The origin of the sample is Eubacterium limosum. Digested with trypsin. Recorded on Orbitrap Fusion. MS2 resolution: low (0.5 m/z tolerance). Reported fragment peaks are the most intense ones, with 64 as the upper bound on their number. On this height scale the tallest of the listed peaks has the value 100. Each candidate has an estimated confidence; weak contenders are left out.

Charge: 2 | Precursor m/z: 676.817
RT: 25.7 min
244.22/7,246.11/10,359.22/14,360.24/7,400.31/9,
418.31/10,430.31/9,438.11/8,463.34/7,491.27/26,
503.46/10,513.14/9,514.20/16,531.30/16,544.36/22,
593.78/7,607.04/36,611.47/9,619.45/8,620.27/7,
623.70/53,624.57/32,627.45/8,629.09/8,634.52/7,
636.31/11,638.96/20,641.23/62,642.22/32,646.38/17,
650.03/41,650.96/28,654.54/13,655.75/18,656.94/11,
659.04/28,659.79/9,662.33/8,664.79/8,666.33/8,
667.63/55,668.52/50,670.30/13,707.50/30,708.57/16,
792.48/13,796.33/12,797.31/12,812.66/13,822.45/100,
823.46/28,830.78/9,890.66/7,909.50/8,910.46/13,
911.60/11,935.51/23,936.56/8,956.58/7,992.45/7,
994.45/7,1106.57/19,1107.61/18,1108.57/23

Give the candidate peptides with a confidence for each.
MDGNIDYNAIAR
Probability: 99%

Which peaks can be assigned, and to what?
822.45 y7; 667.63 prec-H2O++; 707.50 y6; 823.46 y7 13C; 935.51 y8; 544.36 y5; 1106.57 y10; 646.38 b6; 531.30 b5; 514.20 b5-NH3; 708.57 y6 13C; 359.22 y3; 246.11 y2; 418.31 b4; 611.47 y11++; 430.31 y4; 936.56 y8 13C; 994.45 b9